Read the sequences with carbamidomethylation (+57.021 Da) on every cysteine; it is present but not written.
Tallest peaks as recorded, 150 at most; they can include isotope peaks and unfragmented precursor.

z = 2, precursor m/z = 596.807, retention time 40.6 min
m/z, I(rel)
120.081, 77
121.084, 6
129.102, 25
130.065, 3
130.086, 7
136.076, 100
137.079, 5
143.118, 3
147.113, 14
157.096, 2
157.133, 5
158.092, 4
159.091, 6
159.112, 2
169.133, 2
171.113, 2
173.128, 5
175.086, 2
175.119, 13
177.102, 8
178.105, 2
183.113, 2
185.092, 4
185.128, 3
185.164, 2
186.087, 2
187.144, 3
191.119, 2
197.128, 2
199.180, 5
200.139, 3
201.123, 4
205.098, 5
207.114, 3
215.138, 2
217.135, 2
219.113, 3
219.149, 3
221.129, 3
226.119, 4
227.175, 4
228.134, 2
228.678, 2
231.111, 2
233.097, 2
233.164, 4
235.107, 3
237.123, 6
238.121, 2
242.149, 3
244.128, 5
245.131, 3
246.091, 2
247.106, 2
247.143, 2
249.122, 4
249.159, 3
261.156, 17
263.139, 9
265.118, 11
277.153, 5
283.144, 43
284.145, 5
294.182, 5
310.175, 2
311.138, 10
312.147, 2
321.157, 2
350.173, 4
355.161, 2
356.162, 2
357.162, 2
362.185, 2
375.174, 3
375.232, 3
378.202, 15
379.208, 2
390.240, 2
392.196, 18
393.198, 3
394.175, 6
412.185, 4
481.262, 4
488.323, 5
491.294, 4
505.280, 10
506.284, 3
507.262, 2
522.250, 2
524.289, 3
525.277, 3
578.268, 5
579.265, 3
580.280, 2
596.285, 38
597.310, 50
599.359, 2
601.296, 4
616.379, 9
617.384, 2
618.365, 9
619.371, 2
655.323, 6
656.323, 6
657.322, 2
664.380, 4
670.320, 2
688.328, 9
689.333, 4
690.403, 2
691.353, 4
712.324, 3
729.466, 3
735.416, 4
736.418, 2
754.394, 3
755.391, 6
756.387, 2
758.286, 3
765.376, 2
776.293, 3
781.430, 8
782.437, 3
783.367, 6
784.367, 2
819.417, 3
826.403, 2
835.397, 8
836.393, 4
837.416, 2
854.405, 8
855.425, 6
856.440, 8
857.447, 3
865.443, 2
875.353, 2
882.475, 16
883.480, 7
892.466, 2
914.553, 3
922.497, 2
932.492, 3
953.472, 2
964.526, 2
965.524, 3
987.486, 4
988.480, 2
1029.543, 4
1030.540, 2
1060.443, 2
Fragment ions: 120.081 = imm F | 121.084 = imm F iso1 | 129.102 = y1-18 | 130.086 = y1-17 | 136.076 = imm Y | 137.079 = imm Y iso1 | 147.113 = y1 | 199.180 = LI-28 internal | 217.135 = IM-28 internal | 221.129 = FT-28 internal | 227.175 = LI internal | 231.111 = FT-18 internal | 237.123 = TY-28 internal | 244.128 = y2-17 | 245.131 = IM internal | 246.091 = MN internal | 247.106 = TY-18 internal | 249.122 = FT internal | 249.159 = YL-28 internal | 261.156 = y2 | 265.118 = TY internal | 277.153 = YL internal | 283.144 = a2 | 284.145 = a2 iso1 | 311.138 = b2 | 378.202 = TYL internal | 379.208 = TYL internal iso1 | 390.240 = YLI internal | 392.196 = y3 | 393.198 = y3 iso1 | 394.175 = b3-18 | 412.185 = b3 | 505.280 = y4 | 506.284 = y4 iso1 | 618.365 = y5 | 619.371 = y5 iso1 | 670.320 = b5-18 | 688.328 = b5 | 689.333 = b5 iso1 | 781.430 = y6 | 782.437 = y6 iso1 | 865.443 = y7-17 | 882.475 = y7 | 883.480 = y7 iso1 | 1029.543 = y8 | 1030.540 = y8 iso1
Potential peptides:
#1 YFTYLIMNK [99%]
Modified residues: none
Theoretical neutral mass: 1191.5998 Da
Observed mass: 1191.599 Da
Residues whose order the peaks leave open: none

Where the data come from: The digestion used trypsin. Instrument: Q Exactive HF; fragmentation: HCD.